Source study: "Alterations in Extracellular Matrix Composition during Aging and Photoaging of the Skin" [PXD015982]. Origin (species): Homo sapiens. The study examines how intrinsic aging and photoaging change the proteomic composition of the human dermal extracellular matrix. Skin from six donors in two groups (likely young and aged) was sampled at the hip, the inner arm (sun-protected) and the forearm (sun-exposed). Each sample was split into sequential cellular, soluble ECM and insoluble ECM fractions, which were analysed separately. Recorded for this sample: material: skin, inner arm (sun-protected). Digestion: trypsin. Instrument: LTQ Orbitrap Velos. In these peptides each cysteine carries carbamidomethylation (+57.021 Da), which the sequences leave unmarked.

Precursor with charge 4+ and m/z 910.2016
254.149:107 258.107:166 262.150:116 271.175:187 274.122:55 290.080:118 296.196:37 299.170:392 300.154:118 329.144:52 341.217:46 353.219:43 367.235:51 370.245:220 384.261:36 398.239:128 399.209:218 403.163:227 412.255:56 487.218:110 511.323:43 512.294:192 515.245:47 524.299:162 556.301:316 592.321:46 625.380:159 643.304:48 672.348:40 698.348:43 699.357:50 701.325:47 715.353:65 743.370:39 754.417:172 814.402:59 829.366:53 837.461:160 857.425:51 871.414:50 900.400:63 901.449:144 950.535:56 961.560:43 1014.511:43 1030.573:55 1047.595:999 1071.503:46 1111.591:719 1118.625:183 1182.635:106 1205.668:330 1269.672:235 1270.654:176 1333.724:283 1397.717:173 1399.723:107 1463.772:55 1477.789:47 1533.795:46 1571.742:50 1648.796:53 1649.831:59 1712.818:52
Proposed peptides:
#1 VAAGVLCELAQDKEAADAIDAEGASAPLM[Oxidation]ELLHSR [good]
Formula: C153H253N43O55S2
Calculated monoisotopic mass: 3636.7764 Da
Mass error: +0.3 ppm
Intensity explained: 78%
Source protein: Junction plakoglobin (JUP, P14923)
Residues: 603-637
Ions assigned:
254.149 107 unknown
258.107 166 internal AAD
262.150 116 y2
271.175 187 a4
274.122 55 unknown
290.080 118 unknown
296.196 37 unknown
299.170 392 b4
300.154 118 internal DAI
329.144 52 internal AADA
341.217 46 internal AGVL
353.219 43 unknown
367.235 51 unknown
370.245 220 a5
384.261 36 unknown
398.239 128 b5
399.209 218 y3
403.163 227 internal LCE
412.255 56 unknown
487.218 110 internal PLM[Oxidation]E
511.323 43 b6
512.294 192 y4
515.245 47 unknown
524.299 162 y9-CH4SO(2+)
556.301 316 y9(2+)
592.321 46 unknown
625.380 159 y5
643.304 48 unknown
672.348 40 unknown
698.348 43 unknown
699.357 50 y13(2+)
701.325 47 unknown
715.353 65 unknown
743.370 39 unknown
754.417 172 y6
814.402 59 unknown
829.366 53 unknown
837.461 160 y7-CH4SO
857.425 51 unknown
871.414 50 b17(2+)
900.400 63 unknown
901.449 144 y7
950.535 56 y8-CH4SO
961.560 43 unknown
1014.511 43 unknown
1030.573 55 unknown
1047.595 999 y9-CH4SO
1071.503 46 unknown
1111.591 719 y9
1118.625 183 y10-CH4SO
1182.635 106 y10
1205.668 330 y11-CH4SO
1269.672 235 y11
1270.654 176 unknown
1333.724 283 y13-CH4SO
1397.717 173 y13
1399.723 107 unknown
1463.772 55 unknown
1477.789 47 unknown
1533.795 46 y15-CH4SO
1571.742 50 unknown
1648.796 53 unknown
1649.831 59 unknown
1712.818 52 y16